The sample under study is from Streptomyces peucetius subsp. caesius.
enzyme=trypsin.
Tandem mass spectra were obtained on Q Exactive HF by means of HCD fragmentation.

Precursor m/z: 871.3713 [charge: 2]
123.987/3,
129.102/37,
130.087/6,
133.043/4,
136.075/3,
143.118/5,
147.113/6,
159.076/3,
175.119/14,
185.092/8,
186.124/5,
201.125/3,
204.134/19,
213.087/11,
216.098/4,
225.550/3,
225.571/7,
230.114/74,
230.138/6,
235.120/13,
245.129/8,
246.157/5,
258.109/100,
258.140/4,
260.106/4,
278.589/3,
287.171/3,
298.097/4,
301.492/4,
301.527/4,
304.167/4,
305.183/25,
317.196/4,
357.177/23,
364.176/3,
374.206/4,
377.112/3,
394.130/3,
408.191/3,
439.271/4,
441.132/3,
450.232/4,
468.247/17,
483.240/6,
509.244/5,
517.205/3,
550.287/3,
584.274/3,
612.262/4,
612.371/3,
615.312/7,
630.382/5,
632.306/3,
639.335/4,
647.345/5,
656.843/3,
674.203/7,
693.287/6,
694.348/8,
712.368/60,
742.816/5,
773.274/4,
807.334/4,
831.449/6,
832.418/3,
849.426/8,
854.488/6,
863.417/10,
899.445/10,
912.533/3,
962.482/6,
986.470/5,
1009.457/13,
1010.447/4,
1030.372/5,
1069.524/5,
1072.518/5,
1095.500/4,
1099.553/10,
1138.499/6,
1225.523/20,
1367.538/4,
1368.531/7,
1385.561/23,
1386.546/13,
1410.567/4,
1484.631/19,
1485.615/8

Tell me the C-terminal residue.
Residue: lysine (K).

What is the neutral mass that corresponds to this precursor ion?
1740.728 Da, calculated as (m/z − 1.00728) × 2.

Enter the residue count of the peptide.
The peptide is 14 residues long.

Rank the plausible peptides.
#1 (cam)-AEVC(cam)SEC(cam)HPFYTGK | probable, 85%

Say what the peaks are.
- 129.102: y1-H2O
- 130.087: y1-NH3
- 133.043: imm C(cam)
- 136.075: imm Y
- 147.113: y1
- 159.076: int TG
- 186.124: y2-H2O
- 204.134: y2
- 230.114: a2
- 235.120: int HP
- 245.129: int PF
- 258.109: b2
- 260.106: int VC(cam)
- 287.171: y3-H2O
- 298.097: int C(cam)H
- 305.183: y3
- 357.177: b3
- 377.112: int C(cam)SE
- 408.191: int PFY
- 450.232: y4-H2O
- 468.247: y4
- 517.205: b4
- 615.312: y5
- 693.287: y11++
- 712.368: y6
- 742.816: y12++
- 807.334: y13++
- 849.426: y7
- 1009.457: y8
- 1030.372: b8
- 1138.499: y9
- 1225.523: y10
- 1368.531: y11-NH3
- 1385.561: y11
- 1484.631: y12

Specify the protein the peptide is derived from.
Large ribosomal subunit protein bL31 (rpmE, A0ABY6IBP4), residues 35 to 48.

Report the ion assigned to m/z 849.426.
What appears at m/z 849.426 is y7, namely the last 7 residues (HPFYTGK), charge 1+.

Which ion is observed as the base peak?
m/z 258.109 is labelled b2, which refers to the first 2 residues (AE), charge 1+.